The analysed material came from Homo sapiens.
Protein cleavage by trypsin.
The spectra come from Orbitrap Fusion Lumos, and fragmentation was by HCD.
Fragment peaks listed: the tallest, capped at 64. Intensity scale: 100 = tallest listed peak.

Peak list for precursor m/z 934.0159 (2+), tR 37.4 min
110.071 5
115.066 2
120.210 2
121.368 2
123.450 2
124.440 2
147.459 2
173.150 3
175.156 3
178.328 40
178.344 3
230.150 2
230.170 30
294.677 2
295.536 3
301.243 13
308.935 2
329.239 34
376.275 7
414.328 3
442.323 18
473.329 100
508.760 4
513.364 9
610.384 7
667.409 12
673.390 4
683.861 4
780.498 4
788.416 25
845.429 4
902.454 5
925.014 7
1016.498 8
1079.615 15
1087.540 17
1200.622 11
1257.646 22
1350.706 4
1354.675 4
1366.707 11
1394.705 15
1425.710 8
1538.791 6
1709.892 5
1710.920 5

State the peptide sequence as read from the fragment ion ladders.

The precursor, m/z 934.0159 with charge state 2+, has neutral mass 1866.017 Da.

In the y series, reading runs from the C-terminus and begins at water plus a proton (19.018):
y1 376.275: +357.257 = K(+229.16)
y2 473.329: +97.054 = P
y3 610.384: +137.055 = H
y4 667.409: +57.025 = G
y5 780.498: +113.089 = L/I
y? 1079.615: +299.117 = an unread stretch
y? 1354.675: +275.060 = a gap (could be C(+57.02) + D, in either order)
y? 1425.710: +71.035 = A
y? 1538.791: +113.081 = L/I
Difference between MH+ and the last y ion: 328.23 = V with the terminal +229.16

b-ion ladder, read starting at the N-terminus, from a single proton (1.007):
b1 329.239: +328.232 = V with the terminal +229.16
b2 442.323: +113.084 = L/I
b3 513.364: +71.041 = A
b4 673.390: +160.026 = C(+57.02)
b5 788.416: +115.026 = D
b? 902.454: +114.038 = a gap consistent with N, or G + G
b? 1016.498: +114.044 = a gap consistent with N, or G + G
b? 1087.540: +71.042 = A
b? 1200.622: +113.082 = L/I
b? 1257.646: +57.024 = G
b? 1394.705: +137.059 = H
What is left from the last b ion to MH+ less water: 454.31 = a gap (could be K(+229.16) + P, in either order)

So far the sequence reads [TMT6plex]-VLAC[Carbamidomethyl]D[114.038 Da][114.044 Da]ALGHPK[TMT6plex], with masses in place of the unread parts. I and L are not distinguished.

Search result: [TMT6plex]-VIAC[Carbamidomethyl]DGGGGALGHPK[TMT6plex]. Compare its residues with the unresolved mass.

Gap 114.038 -> GG (114.043)
Gap 114.044 -> GG (114.043)
Whole peptide: calculated 1866.019 Da, measured 1866.017.

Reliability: 0.99
Peak assignments:
376.275 y1
473.329 y2
610.384 y3
667.409 y4
780.498 y5
1079.615 y10
1354.675 y12
1425.710 y13
1538.791 y14
329.239 b1
442.323 b2
513.364 b3
673.390 b4
788.416 b5
902.454 b7
1016.498 b9
1087.540 b10
1200.622 b11
1257.646 b12
1394.705 b13
301.243 a1
414.328 a2
1366.707 a13
925.014 precursor-H2O 2+
110.071 H immonium
230.170 whole tag